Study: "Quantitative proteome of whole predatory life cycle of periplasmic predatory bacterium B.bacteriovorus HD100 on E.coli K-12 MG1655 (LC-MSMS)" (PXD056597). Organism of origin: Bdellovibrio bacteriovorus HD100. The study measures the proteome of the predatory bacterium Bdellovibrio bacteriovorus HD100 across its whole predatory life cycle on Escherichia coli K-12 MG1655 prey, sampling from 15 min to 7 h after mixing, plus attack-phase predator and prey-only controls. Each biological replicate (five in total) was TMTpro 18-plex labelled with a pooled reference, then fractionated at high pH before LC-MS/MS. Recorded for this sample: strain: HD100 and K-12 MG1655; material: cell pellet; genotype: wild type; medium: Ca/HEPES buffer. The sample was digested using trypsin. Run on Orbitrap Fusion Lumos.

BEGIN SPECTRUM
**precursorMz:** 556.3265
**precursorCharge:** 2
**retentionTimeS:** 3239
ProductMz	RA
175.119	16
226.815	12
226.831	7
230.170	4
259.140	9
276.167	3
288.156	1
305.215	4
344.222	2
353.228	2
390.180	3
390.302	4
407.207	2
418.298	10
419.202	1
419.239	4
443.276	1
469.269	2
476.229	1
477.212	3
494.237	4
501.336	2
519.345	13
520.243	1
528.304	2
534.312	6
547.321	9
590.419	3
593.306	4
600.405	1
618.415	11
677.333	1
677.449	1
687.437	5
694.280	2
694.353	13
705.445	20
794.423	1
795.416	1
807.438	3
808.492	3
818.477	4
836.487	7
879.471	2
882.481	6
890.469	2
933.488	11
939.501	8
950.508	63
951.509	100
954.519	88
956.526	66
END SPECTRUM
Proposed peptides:
1. [+304.2071]-LTVSMTR (confidence 0.99)
PTMs: a TMTpro tag on the N-terminus; Chemical formula: C41[13C]7H87N11[15N]2O14S; Calculated monoisotopic mass: 1110.6392 Da; Intensity explained: 28%; Bonds covered: 6 of 6; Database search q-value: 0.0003; From protein: NADH-quinone oxidoreductase subunit C/D (nuoC, Q6MIR5); Location: 319-325; Protein's organism: Bdellovibrio bacteriovorus; Observed mass: 1110.638 Da
Peak assignments: y1 at 175.119; y2-NH3 at 259.140; y2 at 276.167; internal-TVS at 288.156; cleaved tag at 305.215; y3-NH3 at 390.180; a1 at 390.302; y3 at 407.207; b1 at 418.298; y4-H2O at 476.229; y4-NH3 at 477.212; y4 at 494.237; b2-H2O at 501.336; b2 at 519.345; p-H2O²⁺ at 547.321; a3 at 590.419; y5 at 593.306; b3-H2O at 600.405; b3 at 618.415; y6-NH3 at 677.333; a4 at 677.449; b4-H2O at 687.437; y6 at 694.353; b4 at 705.445; a5 at 808.492; b5-H2O at 818.477; b5 at 836.487